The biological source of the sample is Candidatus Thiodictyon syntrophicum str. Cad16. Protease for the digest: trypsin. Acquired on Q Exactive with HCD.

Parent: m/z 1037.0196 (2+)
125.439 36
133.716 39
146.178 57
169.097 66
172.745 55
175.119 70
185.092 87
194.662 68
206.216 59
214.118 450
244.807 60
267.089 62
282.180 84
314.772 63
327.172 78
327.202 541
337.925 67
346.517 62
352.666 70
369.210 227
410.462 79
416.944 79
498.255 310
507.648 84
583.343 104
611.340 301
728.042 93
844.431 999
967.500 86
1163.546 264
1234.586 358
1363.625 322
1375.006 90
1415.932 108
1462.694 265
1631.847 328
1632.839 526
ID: SPIAELVEAGFDPWIDSAR, 0.99
Modifications: none
Formula: C94H141N23O30
Matched intensity: 52%
Backbone bonds with an ion: 10 of 18
Species: Candidatus Thiodictyon
Stretches of unproven order: S1-P2, I3-A4, F11-D12, P13-A18
Ion assignments: {"y1": 175.119, "y7": 844.431, "y10": 1163.546, "y11": 1234.586, "y12": 1363.625, "y13": 1462.694, "b2": 185.092, "b4": 369.210, "b5": 498.255, "b6": 611.340, "b10": 967.500, "a6": 583.343, "int. PIA": 282.180}